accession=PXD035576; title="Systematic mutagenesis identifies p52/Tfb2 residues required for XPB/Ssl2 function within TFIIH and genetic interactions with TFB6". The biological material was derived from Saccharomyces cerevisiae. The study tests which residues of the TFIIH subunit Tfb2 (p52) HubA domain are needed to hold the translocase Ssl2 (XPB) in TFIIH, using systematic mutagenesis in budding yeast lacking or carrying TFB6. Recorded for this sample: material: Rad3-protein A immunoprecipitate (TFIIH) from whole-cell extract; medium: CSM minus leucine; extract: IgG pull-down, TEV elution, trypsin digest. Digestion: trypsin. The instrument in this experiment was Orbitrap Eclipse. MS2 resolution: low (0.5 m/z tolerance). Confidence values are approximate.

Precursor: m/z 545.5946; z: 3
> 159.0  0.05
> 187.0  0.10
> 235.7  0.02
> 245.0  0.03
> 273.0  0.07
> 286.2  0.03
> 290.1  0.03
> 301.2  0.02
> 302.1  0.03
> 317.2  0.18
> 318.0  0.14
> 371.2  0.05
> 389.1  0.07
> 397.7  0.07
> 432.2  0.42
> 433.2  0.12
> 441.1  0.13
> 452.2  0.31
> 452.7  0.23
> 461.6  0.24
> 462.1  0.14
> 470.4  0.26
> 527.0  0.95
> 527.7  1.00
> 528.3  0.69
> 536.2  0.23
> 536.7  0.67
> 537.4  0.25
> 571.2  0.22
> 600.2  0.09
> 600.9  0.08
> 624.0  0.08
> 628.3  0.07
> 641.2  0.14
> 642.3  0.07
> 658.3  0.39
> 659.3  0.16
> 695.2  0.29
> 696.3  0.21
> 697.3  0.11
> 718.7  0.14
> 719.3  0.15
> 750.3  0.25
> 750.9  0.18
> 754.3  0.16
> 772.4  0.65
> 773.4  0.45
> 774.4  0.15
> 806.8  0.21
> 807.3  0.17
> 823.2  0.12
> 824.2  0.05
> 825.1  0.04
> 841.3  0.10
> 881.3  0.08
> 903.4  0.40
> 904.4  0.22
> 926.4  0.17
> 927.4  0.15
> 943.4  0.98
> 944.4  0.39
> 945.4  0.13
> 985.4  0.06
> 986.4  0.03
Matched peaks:
* 695.2 = y6
* 397.7 = y7++
* 881.3 = y8
* 441.1 = y8++
* 571.2 = y10++
* 641.2 = b5
* 754.3 = b6
* 841.3 = b7
* 528.3 = b9++
* 642.3 = b5 isotope
Potential peptides: {"SENYFISVDSFAQK": 0.90}
Modifications: none | Elemental formula: C74H107N17O25 | Calculated monoisotopic mass: 1633.7624 Da | Mass error: -0.3 ppm | Cleavages seen: 6 of 13 | From protein: Cyclin CCL1 (CCL1, P37366) | Precursor neutral mass: 1633.762 Da | Order not shown by the fragments: S1-Y4, S10-K14